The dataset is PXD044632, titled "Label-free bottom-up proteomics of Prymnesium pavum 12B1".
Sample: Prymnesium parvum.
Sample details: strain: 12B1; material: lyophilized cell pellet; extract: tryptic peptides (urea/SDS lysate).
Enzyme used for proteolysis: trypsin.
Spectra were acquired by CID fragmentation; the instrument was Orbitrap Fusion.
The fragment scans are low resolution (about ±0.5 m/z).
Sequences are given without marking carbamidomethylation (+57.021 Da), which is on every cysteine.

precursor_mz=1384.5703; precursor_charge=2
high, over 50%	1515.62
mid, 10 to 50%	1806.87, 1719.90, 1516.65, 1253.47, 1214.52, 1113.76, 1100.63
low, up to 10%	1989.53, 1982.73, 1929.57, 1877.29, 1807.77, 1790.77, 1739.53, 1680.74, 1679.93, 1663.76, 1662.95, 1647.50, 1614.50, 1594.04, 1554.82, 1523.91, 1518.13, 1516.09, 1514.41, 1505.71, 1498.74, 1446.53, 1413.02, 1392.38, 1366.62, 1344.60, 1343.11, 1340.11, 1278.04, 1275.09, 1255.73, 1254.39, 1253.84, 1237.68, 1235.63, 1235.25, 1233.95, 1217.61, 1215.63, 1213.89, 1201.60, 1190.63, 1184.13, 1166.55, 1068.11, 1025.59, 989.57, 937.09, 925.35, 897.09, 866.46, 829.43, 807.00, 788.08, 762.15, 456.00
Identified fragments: 866.46 (y7) | 1100.63 (y9) | 1214.52 (y10) | 1215.63 (y10 iso1) | 1235.63 (b12-H2O) | 1253.47 (b12) | 1344.60 (y11-NH3) | 1498.74 (y13-NH3) | 1515.62 (y13) | 1554.82 (b15) | 1662.95 (y14) | 1663.76 (y14 iso1) | 1719.90 (y15) | 1806.87 (y16) | 1807.77 (y16 iso1)
Best match: AMVDACNEASGM(ox)PGFNYACDFVTPK, probability 0.90
Modifications: oxidation on M12
Elemental formula: C117H174N30O40S4
Calculated monoisotopic mass: 2767.1386 Da
Protein match: Uncharacterized protein (AB1Y20_000961, A0AB34KAM7)
Position in protein: 44-68
Species: Prymnesium parvum
Stretches of unproven order: A1-A9, P13-F15, Y17-A18, C19-K25